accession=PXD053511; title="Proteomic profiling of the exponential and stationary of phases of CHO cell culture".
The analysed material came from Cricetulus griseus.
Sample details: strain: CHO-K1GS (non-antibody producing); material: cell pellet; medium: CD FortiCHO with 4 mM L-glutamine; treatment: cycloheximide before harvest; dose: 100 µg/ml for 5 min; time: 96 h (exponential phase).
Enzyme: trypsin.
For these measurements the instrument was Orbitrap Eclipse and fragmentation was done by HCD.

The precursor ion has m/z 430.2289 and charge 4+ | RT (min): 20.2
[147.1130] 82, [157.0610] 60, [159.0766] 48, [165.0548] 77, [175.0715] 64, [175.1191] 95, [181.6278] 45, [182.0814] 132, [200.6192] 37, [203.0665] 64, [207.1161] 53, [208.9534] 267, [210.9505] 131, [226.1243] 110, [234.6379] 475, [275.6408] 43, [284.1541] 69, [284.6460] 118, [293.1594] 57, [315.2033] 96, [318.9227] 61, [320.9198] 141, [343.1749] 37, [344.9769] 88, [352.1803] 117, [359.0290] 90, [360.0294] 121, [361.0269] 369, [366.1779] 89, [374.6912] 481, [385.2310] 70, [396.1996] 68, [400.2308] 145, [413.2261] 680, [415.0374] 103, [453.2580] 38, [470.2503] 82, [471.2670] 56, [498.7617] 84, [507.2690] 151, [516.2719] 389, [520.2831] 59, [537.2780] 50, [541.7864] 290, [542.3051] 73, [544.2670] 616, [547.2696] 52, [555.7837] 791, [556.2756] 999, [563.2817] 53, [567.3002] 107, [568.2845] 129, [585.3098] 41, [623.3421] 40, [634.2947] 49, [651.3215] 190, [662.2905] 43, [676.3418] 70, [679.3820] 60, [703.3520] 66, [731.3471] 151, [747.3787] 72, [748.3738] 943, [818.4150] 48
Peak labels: y1 +K 147.1130, y3 +PA 315.2033, y13++ 679.3820, y13+++ 453.2580, b2 +SD 203.0665, a2 175.0715
Hits:
- SDSALNAHGPEKPVPAK	high, 90%
Matched intensity: 4%; Cleavages seen: 4 of 16; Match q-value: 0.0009; Protein: DNA topoisomerase 2-alpha (TOP2A, P41515); Neutral mass: 1716.886 Da